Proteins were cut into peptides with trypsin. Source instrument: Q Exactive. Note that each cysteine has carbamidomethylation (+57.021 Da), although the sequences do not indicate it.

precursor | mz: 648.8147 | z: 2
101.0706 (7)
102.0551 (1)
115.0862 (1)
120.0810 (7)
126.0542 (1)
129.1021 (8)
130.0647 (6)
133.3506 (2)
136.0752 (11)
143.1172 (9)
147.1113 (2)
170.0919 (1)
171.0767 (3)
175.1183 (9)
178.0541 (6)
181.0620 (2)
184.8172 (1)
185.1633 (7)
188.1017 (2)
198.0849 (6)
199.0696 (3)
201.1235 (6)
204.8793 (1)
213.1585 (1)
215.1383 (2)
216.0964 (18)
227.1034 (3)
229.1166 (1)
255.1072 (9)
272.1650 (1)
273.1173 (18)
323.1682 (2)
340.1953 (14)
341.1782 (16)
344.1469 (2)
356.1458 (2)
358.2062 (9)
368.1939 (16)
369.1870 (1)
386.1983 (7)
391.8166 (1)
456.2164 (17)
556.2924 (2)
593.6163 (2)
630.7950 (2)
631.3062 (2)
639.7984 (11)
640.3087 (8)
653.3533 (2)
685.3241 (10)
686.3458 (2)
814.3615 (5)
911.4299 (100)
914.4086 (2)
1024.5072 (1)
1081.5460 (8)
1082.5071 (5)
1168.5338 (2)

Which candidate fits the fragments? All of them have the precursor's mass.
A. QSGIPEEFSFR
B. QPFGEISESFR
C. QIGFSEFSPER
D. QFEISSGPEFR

A, QSGIPEEFSFR.

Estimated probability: 0.99
Annotation: y7 (911.4299); b3 (273.1173); b2 (216.0964); y7++ (456.2164); b4-H2O (368.1939); p-H2O++ (639.7984); y5 (685.3241); b3-H2O (255.1072); a4 (358.2062); y1 (175.1183); y9 (1081.5460); p-NH3++ (640.3087); a1 (101.0706); imm. F (120.0810); b4 (386.1983); b2-H2O (198.0849); y6 (814.3615); b2-NH3 (199.0696); internal PE (227.1034); y4 (556.2924); internal PEE (356.1458); a2 (188.1017); y8 (1024.5072); imm. E (102.0551)